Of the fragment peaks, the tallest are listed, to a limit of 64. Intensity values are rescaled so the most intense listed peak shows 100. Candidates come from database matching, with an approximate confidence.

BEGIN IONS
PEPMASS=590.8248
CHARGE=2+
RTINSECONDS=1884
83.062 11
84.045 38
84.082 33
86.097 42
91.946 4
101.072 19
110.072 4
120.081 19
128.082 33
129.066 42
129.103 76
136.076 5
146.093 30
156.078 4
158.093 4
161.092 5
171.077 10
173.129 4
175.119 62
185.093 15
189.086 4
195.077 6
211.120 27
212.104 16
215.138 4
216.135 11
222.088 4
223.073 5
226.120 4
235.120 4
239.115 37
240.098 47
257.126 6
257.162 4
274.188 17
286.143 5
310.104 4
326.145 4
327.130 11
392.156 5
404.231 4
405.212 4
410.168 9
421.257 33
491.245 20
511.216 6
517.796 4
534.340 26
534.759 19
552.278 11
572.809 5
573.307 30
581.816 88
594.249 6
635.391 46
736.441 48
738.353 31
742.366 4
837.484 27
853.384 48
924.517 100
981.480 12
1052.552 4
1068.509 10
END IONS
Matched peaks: 175.119 y1, 274.188 y2, 421.257 y3, 534.340 y4, 635.391 y5, 736.441 y6, 837.484 y7, 924.517 y8, 257.126 b2, 158.093 y1-NH3, 257.162 y2-NH3, 404.231 y3-NH3, 239.115 b2-H2O, 240.098 b2-NH3, 326.145 b3-H2O, 327.130 b3-NH3, 101.072 a1, 581.816 parent-H2O++, 161.092 int ST-CO, 171.077 int ST-H2O, 189.086 int ST, 215.138 int TL, 84.045 immonium Q-NH3, 86.097 immonium L/I, 120.081 immonium F
ID: QQSTTTLFVR (99%)
Mass error: +8.7 ppm | Species: Dictyostelium discoideum

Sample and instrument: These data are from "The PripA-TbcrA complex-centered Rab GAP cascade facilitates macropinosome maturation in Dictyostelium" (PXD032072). In terms of species, the sample is from Dictyostelium discoideum. Peptides were generated by digestion with trypsin. The measurements used Q Exactive as the mass spectrometer and HCD for fragmentation.